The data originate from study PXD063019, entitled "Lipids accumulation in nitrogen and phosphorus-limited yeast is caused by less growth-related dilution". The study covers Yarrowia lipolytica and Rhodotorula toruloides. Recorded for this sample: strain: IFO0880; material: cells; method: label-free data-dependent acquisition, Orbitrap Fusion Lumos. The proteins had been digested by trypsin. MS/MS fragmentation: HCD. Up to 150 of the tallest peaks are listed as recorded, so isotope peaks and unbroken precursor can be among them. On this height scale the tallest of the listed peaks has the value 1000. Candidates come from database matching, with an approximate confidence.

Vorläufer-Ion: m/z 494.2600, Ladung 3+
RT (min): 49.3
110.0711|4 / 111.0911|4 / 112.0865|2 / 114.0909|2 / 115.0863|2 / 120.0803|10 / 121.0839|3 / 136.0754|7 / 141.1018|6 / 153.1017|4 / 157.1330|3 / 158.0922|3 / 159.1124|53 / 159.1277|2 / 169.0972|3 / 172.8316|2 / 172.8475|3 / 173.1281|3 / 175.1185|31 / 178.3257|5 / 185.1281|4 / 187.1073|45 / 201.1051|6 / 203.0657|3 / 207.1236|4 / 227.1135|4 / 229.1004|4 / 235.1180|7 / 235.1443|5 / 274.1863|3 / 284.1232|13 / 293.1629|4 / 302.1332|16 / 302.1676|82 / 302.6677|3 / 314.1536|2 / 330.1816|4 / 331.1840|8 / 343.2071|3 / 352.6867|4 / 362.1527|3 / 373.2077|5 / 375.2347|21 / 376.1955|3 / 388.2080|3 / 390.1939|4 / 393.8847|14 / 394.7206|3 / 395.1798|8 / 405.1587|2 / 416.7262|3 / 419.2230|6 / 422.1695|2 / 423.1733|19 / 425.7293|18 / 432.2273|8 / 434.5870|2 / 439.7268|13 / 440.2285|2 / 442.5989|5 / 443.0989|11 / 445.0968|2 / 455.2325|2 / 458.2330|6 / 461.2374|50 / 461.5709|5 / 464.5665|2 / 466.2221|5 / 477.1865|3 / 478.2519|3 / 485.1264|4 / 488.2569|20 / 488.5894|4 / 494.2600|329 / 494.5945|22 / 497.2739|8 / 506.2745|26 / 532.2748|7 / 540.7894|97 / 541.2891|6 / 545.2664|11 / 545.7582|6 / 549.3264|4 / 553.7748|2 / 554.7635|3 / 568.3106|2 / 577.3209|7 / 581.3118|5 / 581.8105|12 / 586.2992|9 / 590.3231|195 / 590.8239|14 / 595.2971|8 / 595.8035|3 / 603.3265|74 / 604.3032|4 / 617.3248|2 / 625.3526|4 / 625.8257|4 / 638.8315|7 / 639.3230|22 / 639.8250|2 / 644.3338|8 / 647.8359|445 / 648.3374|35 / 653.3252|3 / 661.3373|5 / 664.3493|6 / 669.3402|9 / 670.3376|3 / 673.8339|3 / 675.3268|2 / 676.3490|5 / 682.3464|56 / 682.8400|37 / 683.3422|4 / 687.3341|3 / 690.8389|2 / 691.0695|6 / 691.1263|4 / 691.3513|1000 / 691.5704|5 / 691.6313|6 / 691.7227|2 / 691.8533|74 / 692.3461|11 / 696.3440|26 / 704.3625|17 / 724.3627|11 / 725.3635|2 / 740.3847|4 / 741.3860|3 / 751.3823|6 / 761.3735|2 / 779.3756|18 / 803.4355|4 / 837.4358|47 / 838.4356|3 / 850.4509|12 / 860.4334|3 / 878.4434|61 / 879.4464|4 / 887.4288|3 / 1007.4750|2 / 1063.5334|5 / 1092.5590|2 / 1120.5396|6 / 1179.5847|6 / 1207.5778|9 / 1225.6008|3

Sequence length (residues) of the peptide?
13 residues.

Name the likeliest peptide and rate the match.
VSDVSRPHPMTVR - 0.99

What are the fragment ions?
110.0711 (immonium H) | 112.0865 (immonium R-NH3) | 158.0922 (y1-NH3) | 159.1124 (a2) | 169.0972 (b2-H2O) | 175.1185 (y1) | 187.1073 (b2) | 201.1051 (PM-CO internal) | 203.0657 (SD internal) | 207.1236 (PH-CO internal) | 229.1004 (PM internal) | 235.1180 (PH internal) | 274.1863 (y2) | 284.1232 (b3-H2O) | 293.1629 (y5-H2O 2+) | 302.1332 (b3) | 302.1676 (y5 2+) | 302.6677 (y5 2+ iso1) | 343.2071 (VSR internal) | 375.2347 (y3) | 393.8847 (y10 3+) | 419.2230 (y7 2+) | 432.2273 (y11 3+) | 439.7268 (b8 2+) | 440.2285 (b8 2+ iso1) | 458.2330 (DVSR internal) | 461.2374 (y12 3+) | 461.5709 (y12 3+ iso1) | 478.2519 (SRPH internal) | 488.2569 (b9 2+) | 494.2600 (precursor 3+) | 494.5945 (precursor 3+ iso1) | 497.2739 (y8 2+) | 506.2745 (y4) | 532.2748 (y9-NH3 2+) | 540.7894 (y9 2+) | 541.2891 (y9 2+ iso1) | 553.7748 (b10 2+) | 581.3118 (y10-H2O 2+) | 581.8105 (y10-NH3 2+) | 586.2992 (y5-NH3) | 590.3231 (y10 2+) | 590.8239 (y10 2+ iso1) | 595.2971 (b11-H2O 2+) | 595.8035 (b11-H2O 2+ iso1) | 603.3265 (y5) | 638.8315 (y11-H2O 2+) | 639.3230 (y11-NH3 2+) | 639.8250 (y11-NH3 2+ iso1) | 644.3338 (b6) | 647.8359 (y11 2+) | 648.3374 (y11 2+ iso1) | 682.3464 (y12-H2O 2+) | 691.3513 (y12 2+) | 724.3627 (b7-NH3) | 725.3635 (b7-NH3 iso1) | 740.3847 (y6) | 741.3860 (y6 iso1) | 837.4358 (y7) | 838.4356 (y7 iso1) | 850.4509 (a8) | 860.4334 (b8-H2O) | 878.4434 (b8) | 879.4464 (b8 iso1) | 1179.5847 (a11) | 1207.5778 (b11)